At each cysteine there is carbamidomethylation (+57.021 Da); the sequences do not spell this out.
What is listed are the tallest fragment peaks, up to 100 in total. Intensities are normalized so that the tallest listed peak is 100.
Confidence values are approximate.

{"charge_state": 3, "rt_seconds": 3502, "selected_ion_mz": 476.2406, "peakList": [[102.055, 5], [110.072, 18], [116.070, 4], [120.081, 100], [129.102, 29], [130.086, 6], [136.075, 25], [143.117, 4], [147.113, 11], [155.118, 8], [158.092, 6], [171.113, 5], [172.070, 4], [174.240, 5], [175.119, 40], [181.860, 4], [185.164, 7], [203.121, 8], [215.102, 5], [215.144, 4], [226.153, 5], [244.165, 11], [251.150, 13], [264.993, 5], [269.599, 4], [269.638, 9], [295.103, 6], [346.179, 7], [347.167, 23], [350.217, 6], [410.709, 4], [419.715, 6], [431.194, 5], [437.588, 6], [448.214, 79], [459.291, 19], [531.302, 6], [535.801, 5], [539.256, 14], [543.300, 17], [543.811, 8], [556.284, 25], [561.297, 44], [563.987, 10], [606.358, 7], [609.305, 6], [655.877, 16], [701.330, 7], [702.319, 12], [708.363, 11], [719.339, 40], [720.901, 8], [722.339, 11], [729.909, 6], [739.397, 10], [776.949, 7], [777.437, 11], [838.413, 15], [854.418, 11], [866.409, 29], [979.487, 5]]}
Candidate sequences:
1. QVRGDYFLTGDR 99%
Modified residues: none; Molecular formula: C62H95N19O20; Theoretical neutral mass: 1425.7001 Da; Mass error: -0.1 ppm; Matched intensity: 60%; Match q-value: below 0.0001; Protein: Acyl-coenzyme A synthetase (BATR1942_12515, A0ABM5LZX6); Location: 391-402; Protein's organism: Bacillus atrophaeus; Measured neutral mass: 1425.700 Da; Residues the ladder does not order: Q1-D5, G10-D11
Fragment ions:
175.12,y1
347.17,y3
448.21,y4
561.30,y5
708.36,y6
556.28,b5
719.34,b6
866.41,b7
979.49,b8
158.09,y1-NH3
431.19,y4-NH3
346.18,y6-NH3^2
854.42,y7-NH3
539.26,b5-NH3
269.64,b5-H2O^2
701.33,b6-H2O
702.32,b6-NH3
838.41,a7
120.08,immonium F
136.08,immonium Y

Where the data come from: Biological source: Bacillus atrophaeus ATCC 9372. Sample conditions: strain: ATCC 9372; material: spores; extract: SDS-PAGE single band, trypsin digest. Proteolysis: trypsin. Instrument | Q Exactive HF.